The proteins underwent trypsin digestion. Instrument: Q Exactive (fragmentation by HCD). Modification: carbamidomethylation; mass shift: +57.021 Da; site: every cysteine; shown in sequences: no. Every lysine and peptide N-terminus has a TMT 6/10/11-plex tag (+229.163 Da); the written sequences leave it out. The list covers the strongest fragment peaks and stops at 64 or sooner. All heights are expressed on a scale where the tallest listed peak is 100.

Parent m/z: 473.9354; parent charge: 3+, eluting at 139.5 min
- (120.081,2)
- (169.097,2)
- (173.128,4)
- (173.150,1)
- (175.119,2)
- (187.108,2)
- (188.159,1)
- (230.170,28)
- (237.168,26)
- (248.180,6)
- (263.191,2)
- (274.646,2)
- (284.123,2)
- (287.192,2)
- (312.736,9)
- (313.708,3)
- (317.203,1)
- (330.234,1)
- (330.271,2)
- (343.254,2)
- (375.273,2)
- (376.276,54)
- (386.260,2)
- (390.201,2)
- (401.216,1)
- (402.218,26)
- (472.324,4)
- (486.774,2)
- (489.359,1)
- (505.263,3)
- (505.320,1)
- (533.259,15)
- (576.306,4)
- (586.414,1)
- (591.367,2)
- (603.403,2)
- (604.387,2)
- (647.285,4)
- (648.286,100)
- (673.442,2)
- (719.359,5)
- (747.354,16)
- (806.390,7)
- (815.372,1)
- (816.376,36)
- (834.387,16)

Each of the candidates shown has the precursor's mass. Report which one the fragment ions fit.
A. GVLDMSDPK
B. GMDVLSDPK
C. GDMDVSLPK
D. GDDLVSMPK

Final answer: C, GDMDVSLPK. Matches (b and y ions) = 4 for A, 4 for B, 10 for C and 4 for D.

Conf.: firm
Assignments: 648.286 = b4 | 376.276 = y1 | 816.376 = b6-H2O | 230.170 = whole tag | 237.168 = y2²⁺ | 402.218 = b2 | 834.387 = b6 | 747.354 = b5 | 533.259 = b3 | 806.390 = a6 | 719.359 = a5 | 505.263 = a3 | 169.097 = VS-H2O internal | 187.108 = VS internal | 287.192 = b1 | 673.442 = y4 | 586.414 = y3